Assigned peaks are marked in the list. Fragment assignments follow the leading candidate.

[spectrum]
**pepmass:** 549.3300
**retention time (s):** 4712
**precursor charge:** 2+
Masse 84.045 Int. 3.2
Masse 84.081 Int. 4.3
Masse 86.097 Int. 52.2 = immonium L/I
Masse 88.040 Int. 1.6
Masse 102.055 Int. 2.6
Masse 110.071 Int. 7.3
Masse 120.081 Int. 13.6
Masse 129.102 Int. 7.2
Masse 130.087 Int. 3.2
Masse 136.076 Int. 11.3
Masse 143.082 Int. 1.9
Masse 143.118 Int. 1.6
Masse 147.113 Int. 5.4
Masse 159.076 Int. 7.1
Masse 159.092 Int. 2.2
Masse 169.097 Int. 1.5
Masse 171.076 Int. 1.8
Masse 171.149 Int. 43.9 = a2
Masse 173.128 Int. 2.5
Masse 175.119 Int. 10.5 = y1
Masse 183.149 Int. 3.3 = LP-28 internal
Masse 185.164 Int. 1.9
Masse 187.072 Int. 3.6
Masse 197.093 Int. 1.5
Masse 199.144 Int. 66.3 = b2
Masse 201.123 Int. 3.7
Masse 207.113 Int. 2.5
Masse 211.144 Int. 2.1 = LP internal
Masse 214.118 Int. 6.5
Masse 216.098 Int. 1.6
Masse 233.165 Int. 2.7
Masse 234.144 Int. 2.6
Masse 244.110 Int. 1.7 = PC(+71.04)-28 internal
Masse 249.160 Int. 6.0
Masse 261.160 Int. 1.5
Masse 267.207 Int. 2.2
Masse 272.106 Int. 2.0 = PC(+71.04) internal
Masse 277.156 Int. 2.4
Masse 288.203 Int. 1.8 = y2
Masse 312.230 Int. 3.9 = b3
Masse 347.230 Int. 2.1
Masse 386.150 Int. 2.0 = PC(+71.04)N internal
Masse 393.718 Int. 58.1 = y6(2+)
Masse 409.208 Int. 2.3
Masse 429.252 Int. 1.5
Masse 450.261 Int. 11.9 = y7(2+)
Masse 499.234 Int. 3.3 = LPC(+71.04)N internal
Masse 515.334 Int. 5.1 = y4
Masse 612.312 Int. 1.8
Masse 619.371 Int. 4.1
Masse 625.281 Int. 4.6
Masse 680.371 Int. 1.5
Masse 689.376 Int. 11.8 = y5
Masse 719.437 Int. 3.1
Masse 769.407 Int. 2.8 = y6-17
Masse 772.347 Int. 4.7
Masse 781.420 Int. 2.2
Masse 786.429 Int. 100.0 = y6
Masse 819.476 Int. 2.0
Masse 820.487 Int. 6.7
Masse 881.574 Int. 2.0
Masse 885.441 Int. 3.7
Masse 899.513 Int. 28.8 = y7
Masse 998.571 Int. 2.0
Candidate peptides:
1. VVLPC(+71.04)NLLR	90%
PTMs: propionamide on C5; Theoretical neutral mass: 1096.6427 Da; Share of listed intensity explained: 72%; Cleavages seen: 6 of 8; Species: Homo sapiens; Observed mass: 1096.645 Da; Residues the ladder does not order: N6-L7

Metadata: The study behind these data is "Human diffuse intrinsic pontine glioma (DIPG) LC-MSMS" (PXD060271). Organism: Homo sapiens. Recorded for this sample: material: cells; extract: anti-Flag immunoprecipitation. Digestion was done with trypsin. Note that the data were acquired on Q Exactive HF with HCD fragmentation.